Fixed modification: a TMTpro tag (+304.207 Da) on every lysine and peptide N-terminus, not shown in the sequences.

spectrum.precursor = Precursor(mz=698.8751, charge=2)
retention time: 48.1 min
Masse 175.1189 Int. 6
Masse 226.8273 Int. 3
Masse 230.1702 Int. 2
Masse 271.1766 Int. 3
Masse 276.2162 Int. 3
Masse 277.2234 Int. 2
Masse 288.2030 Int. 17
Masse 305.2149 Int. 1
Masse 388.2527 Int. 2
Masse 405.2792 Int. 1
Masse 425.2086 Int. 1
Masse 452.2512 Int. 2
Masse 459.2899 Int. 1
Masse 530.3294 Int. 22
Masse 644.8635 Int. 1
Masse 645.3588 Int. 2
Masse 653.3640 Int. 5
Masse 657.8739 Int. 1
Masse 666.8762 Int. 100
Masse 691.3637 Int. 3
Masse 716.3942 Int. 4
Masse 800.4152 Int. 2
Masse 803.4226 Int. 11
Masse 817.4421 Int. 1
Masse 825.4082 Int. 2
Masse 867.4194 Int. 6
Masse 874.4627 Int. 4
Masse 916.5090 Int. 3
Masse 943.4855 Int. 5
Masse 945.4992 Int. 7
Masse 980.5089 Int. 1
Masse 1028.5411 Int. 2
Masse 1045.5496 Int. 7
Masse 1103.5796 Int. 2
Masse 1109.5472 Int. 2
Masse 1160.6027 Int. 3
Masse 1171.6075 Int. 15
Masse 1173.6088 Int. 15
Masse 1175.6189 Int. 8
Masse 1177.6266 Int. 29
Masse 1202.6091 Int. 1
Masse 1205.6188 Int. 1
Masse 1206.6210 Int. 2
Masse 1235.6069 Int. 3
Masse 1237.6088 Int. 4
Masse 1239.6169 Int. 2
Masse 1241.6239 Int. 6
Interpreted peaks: y1+ at 175.1189 | y2+ at 288.2030 | y4+ at 530.3294 | y5+ at 645.3588 | y6+ at 716.3942 | y7+ at 817.4421 | y8+ at 874.4627 | y9+ at 945.4992 | b1+ at 452.2512 | b6+ at 867.4194 | b7+ at 980.5089 | b8+ at 1109.5472 | y2-NH3+ at 271.1766 | y7-NH3+ at 800.4152 | b2-CH4SO+ at 459.2899 | b6-CH4SO+ at 803.4226 | b7-CH4SO+ at 916.5090 | b8-CH4SO+ at 1045.5496 | prec-CH4SO++ at 666.8762 | whole tag at 305.2149
Sequence: M(ox)AGTADIEIR
Match probability: 0.99
PTMs: oxidation on M1; Calculated mass: 1395.7353 Da; Precursor mass error: +0.3 ppm; Bond coverage: 9 of 9; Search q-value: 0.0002; Residues the ladder does not order: none

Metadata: Enzyme: trypsin. Spectra were acquired on Orbitrap Fusion Lumos.